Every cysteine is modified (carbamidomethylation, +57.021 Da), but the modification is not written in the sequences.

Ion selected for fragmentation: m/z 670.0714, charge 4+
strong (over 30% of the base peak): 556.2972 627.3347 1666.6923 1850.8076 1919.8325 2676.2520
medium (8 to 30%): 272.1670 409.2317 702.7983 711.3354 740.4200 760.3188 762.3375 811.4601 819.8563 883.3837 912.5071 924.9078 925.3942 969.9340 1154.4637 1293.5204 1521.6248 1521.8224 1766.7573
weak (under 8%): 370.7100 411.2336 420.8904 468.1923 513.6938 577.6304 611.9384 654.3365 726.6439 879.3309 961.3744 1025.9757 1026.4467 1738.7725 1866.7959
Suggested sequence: RECLCCFQHIDFVTAIAFHPR
Probability correct: 99%
PTMs: only the fixed ones
Formula: C118H177N35O31S3
Monoisotopic mass: 2676.2512 Da
Precursor mass error: +2.0 ppm
Bonds covered: 13 of 20
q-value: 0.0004
Protein: WD repeat-containing protein 44 (WDR44, Q5JSH3)
Location: 638-658
Organism: Homo sapiens
Neutral mass: 2676.256 Da
Stretches of unproven order: R1-C6, H9-I10, P20-R21
Peaks accounted for: y2 at 272.1670 | y6 2+ at 370.7100 | y3 at 409.2317 | b7 2+ at 513.6938 | y4 at 556.2972 | y5 at 627.3347 | b10 2+ at 702.7983 | y6 at 740.4200 | b11 2+ at 760.3188 | y7 at 811.4601 | b6 at 879.3309 | b13 2+ at 883.3837 | y8 at 912.5071 | b14-H2O 2+ at 924.9078 | b14-NH3 2+ at 925.3942 | b16 2+ at 1025.9757 | b8 at 1154.4637 | b12 at 1666.6923 | b14 at 1866.7959 | b15-H2O at 1919.8325

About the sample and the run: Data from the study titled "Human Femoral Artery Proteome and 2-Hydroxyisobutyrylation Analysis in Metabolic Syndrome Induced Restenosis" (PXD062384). Source organism: Homo sapiens. Enzyme used for proteolysis: trypsin. For these measurements the instrument was timsTOF Pro. Fragments with a clear isotope pattern were recalculated as singly charged ions.